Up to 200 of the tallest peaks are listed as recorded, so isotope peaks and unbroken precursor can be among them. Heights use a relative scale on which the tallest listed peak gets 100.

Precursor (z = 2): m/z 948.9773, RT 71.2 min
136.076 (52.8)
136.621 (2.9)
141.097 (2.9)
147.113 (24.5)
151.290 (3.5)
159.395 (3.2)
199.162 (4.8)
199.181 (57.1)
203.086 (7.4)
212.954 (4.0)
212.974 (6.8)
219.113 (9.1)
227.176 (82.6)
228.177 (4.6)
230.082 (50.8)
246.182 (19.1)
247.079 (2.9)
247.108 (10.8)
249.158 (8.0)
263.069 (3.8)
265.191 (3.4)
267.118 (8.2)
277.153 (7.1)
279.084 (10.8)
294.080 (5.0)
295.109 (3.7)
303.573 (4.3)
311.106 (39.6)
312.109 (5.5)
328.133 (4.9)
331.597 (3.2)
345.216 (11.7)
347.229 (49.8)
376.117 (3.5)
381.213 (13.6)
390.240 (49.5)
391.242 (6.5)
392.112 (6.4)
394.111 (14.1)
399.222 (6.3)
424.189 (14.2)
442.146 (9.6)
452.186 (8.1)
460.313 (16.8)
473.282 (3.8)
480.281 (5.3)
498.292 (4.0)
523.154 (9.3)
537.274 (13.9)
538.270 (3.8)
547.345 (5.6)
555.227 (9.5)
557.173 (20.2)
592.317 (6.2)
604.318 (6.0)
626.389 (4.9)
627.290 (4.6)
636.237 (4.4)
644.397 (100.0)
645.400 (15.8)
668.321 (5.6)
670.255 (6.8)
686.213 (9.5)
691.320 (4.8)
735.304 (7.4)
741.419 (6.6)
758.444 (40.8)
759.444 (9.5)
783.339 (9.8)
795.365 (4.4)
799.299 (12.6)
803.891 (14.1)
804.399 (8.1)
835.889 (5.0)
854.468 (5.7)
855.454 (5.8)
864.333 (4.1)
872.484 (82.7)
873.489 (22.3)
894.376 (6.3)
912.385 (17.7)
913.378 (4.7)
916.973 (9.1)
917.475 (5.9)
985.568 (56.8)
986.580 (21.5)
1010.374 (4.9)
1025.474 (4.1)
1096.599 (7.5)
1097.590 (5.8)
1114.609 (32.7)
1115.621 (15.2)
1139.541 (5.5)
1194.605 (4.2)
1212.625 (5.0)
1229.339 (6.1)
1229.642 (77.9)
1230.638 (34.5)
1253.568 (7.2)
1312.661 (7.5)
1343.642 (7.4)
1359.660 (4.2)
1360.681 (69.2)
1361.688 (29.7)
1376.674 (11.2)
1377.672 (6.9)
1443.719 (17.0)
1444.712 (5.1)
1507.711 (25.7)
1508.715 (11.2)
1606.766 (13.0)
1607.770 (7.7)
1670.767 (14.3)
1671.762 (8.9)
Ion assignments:
* 147.113 = y1 +K
* 246.182 = y2 +V
* 347.229 = y3 +T
* 460.313 = y4 +L
* 547.345 = y5 +S
* 644.397 = y6 +P
* 758.444 = y7 +N
* 872.484 = y8 +N
* 985.568 = y9 +I
* 1114.609 = y10 +E
* 1229.642 = y11 +D
* 1360.681 = y12 +M
* 1507.711 = y13 +M[Oxidation]
* 1670.767 = y14 +Y
* 835.889 = y14(2+)
* 227.176 = b2 +IL
* 390.240 = b3 +Y
* 537.274 = b4 +M[Oxidation]
* 668.321 = b5 +M
* 783.339 = b6 +D
* 912.385 = b7 +E
* 1025.474 = b8 +I
* 626.389 = y6-H2O
* 741.419 = y7-NH3
* 854.468 = y8-H2O
* 855.454 = y8-NH3
* 1096.599 = y10-H2O
* 1343.642 = y12-NH3
* 1443.719 = y13-CH4SO
* 803.891 = y14-CH4SO(2+)
* 604.318 = b5-CH4SO
* 894.376 = b7-H2O
* 199.181 = a2
* 916.973 = p-CH4SO(2+)
* 249.158 = LY-CO internal
* 277.153 = LY internal
* 279.084 = M[Oxidation]M internal
* 311.106 = YM[Oxidation] internal
* 376.117 = MDE internal
* 394.111 = M[Oxidation]MD internal
* 399.222 = PSLT internal
* 424.189 = LYM[Oxidation] internal
* 442.146 = YM[Oxidation]M internal
* 498.292 = PSLTV internal
* 523.154 = M[Oxidation]MDE internal
* 555.227 = LYM[Oxidation]M internal
* 557.173 = YM[Oxidation]MD internal
* 136.076 = Imm-Y
* 228.177 = b2+i
* 312.109 = YM[Oxidation] internal+i
* 391.242 = b3+i
* 645.400 = y6+i
* 759.444 = y7+i
* 804.399 = y14-CH4SO(2+)+i
* 873.489 = y8+i
* 917.475 = p-CH4SO(2+)+i
* 986.580 = y9+i
* 1115.621 = y10+i
* 1230.638 = y11+i
* 1361.688 = y12+i
* 1444.712 = y13-CH4SO+i
* 1508.715 = y13+i
* 1671.762 = y14+i
What it could be:
#1 ILYM[Oxidation]MDEINNPSLTVK 98%
Modifications: oxidation on M4
Elemental formula: C83H137N19O27S2
Precursor mass error: +1.5 ppm
Matched intensity: 79%
Neutral mass: 1895.940 Da
Residues whose order the peaks leave open: none

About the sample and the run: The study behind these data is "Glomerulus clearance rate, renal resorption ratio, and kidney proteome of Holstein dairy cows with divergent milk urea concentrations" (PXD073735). Sample species: Bos taurus. Recorded for this sample: strain: German Holstein; material: kidney cortex and medulla; medium: total mixed ration, 15% crude protein. Digestion of the proteins employed trypsin. Instrument used: Q Exactive HF.